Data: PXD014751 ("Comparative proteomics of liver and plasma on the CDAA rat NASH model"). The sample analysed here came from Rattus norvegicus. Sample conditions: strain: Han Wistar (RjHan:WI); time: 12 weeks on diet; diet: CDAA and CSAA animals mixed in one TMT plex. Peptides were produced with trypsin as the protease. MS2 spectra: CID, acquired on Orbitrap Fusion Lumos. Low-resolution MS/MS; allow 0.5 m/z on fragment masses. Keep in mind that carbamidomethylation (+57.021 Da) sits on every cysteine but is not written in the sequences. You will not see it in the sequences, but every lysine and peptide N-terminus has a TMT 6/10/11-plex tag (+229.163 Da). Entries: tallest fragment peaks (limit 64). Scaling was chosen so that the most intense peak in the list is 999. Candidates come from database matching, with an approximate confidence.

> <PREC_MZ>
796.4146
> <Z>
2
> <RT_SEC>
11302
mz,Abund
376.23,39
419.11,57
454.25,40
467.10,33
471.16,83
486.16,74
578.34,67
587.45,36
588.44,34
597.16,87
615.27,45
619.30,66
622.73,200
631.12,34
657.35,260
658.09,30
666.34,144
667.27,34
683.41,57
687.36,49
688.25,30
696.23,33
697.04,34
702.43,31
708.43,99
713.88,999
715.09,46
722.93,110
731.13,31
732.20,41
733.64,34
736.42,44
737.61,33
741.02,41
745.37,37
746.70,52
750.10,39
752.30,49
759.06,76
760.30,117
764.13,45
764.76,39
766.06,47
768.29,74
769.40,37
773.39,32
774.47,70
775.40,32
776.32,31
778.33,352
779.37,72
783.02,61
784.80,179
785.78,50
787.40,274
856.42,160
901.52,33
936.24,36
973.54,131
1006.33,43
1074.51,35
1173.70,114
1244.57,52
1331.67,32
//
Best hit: DVEETGITVASLE
Confidence: fairly confident, 90%
Next best: none
Elemental formula: C65[13C]4H115N14[15N]O27; Calculated monoisotopic mass: 1590.8191 Da; Mass error: -2.8 ppm; Share of listed intensity explained: 14%; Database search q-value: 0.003; Precursor neutral mass: 1590.815 Da
Explained peaks:
* 419.11 = y4
* 619.30 = y6
* 702.43 = b4
* 787.40 = precursor-18^2
* 973.54 = b7
* 1074.51 = b8
* 1173.70 = b9
* 1244.57 = b10
* 1331.67 = b11